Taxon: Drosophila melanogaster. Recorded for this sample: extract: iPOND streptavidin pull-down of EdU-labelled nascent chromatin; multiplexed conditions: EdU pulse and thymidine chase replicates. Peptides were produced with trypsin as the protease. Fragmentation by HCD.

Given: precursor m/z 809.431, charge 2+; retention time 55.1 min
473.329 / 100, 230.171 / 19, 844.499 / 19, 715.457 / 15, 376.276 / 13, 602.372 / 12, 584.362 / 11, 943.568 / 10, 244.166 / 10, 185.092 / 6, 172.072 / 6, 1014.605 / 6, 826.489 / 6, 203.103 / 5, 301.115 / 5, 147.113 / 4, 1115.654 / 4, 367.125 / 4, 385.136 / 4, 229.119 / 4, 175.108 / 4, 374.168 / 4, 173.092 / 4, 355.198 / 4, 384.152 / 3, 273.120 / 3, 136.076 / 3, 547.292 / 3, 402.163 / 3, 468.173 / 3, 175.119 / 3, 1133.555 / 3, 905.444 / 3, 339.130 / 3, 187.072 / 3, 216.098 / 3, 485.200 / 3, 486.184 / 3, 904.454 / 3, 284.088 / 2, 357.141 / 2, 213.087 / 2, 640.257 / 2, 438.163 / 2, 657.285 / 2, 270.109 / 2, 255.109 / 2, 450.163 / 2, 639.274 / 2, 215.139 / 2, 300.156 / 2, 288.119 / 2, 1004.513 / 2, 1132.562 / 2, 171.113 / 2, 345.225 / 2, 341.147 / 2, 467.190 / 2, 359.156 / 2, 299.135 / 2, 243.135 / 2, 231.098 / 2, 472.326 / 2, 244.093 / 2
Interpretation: TTNGETAVELEPK[TMT6plex] (firm)
Calculated monoisotopic mass: 1616.8460 Da | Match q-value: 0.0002 | Protein: Recombination repair protein 1 (Rrp1, P27864) | Location: 289-301 | Protein's organism: Drosophila melanogaster | Residues the ladder does not order: N3-G4
What each peak is: [(171.113, "int AV"), (172.072, "int NG"), (173.092, "int TA"), (175.108, "a2"), (185.092, "b2-H2O"), (187.072, "int GE"), (203.103, "b2"), (213.087, "int ET-H2O"), (215.139, "int EL-CO"), (216.098, "int TN"), (229.119, "int VE"), (230.171, "intact tag"), (231.098, "int ET"), (243.135, "int EL"), (255.109, "int TNG-H2O"), (270.109, "int GET-H2O"), (273.120, "int TNG"), (288.119, "int GET"), (299.135, "b3-H2O"), (300.156, "int AVE"), (301.115, "int NGE"), (357.141, "b4-NH3"), (359.156, "int GETA"), (374.168, "b4"), (376.276, "y1"), (402.163, "int TNGE"), (473.329, "y2"), (485.200, "b5-H2O"), (486.184, "b5-NH3"), (584.362, "y3-H2O"), (602.372, "y3"), (657.285, "b7-H2O"), (715.457, "y4"), (826.489, "y5-H2O"), (844.499, "y5"), (943.568, "y6"), (1014.605, "y7"), (1115.654, "y8")]